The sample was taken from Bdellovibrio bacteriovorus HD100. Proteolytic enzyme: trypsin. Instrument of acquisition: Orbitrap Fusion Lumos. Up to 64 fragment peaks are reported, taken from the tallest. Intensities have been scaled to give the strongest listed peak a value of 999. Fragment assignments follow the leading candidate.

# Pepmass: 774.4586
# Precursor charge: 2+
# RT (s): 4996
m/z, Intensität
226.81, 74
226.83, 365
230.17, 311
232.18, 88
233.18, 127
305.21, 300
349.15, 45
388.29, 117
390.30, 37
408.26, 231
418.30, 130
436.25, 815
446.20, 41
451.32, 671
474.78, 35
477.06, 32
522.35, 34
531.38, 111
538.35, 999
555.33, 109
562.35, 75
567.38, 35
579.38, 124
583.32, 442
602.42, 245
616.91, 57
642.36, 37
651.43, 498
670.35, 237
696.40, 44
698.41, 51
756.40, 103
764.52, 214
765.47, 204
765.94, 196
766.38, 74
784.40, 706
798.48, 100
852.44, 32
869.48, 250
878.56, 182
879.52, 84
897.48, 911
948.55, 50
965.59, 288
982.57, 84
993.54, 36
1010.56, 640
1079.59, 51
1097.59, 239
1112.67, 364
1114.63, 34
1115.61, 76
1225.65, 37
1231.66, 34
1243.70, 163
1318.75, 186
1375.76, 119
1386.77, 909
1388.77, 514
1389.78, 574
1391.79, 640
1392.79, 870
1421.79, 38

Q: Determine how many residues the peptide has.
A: It contains 8 residues.

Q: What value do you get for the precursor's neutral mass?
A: 1546.903 Da, obtained as 2 × (m/z − 1.00728).

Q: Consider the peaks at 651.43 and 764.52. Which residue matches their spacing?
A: The two peaks differ by 113.09; this matches leucine or isoleucine (L/I), residue mass 113.08.

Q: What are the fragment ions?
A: y1 451.32; y2 538.35; y3 651.43; y4 764.52; y5 878.56; y6 965.59; y7 1112.67; b1 436.25; b2 583.32; b3 670.35; b4 784.40; b5 897.48; b6 1010.56; b7 1097.59; b4-H2O 766.38; b6-NH3 993.54; b7-H2O 1079.59; a1 408.26; a2 555.33; a3 642.36; a4 756.40; a5 869.48; a6 982.57; precursor-NH3²⁺ 765.94; internal FSN 349.15; whole tag 305.21

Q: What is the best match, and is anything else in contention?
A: (tmtpro)-MFSNLLSK(tmtpro)
Estimated confidence: 99%